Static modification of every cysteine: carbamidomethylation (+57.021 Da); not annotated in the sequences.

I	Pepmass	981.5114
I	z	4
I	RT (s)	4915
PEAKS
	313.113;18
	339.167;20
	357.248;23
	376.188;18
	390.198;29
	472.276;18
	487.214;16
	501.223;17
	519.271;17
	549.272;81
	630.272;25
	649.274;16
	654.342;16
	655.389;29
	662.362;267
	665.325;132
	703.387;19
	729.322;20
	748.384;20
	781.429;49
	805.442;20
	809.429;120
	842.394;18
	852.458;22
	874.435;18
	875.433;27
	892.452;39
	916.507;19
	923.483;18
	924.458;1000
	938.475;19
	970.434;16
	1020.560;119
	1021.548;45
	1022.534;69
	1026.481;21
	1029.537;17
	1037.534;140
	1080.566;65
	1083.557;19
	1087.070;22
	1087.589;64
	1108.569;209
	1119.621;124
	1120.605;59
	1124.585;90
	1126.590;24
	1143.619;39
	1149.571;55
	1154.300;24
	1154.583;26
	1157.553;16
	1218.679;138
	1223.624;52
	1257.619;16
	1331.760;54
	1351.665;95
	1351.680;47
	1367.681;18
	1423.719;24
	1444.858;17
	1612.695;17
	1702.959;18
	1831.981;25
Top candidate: RYASALFDIANESAQLNQVEEELIVVKQVFQNEK
Posterior probability: 99%
Mods: none; Precursor error: +1.3 ppm; Explained intensity: 72%; Bonds covered: 20 of 33; Measured neutral mass: 3922.016 Da; Stretches of unproven order: R1-A5, N11-E12, S13-A14, N17-V19, Q28-V29, F30-Q31, N32-K34
Fragment assignments: int LFD = 376.188, y(3) = 390.198, y(4)-NH3 = 501.223, b(9)++ = 519.271, b(5) = 549.272, b(6) = 662.362, y(5) = 665.325, y(20)+++ = 805.442, b(7) = 809.429, y(7)-H2O = 874.435, y(7)-NH3 = 875.433, y(7) = 892.452, y(15)++ = 916.507, b(8) = 924.458, y(8) = 1020.560, y(17)-NH3++ = 1021.548, b(9) = 1037.534, y(18)++ = 1087.070, b(10) = 1108.569, y(9) = 1119.621, y(19)++ = 1143.619, y(10) = 1218.679, y(11) = 1331.760, b(12) = 1351.665, y(12) = 1444.858, y(14) = 1702.959, y(15) = 1831.981

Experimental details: Experimental condition: organism: Bacillus sp. Digested with trypsin.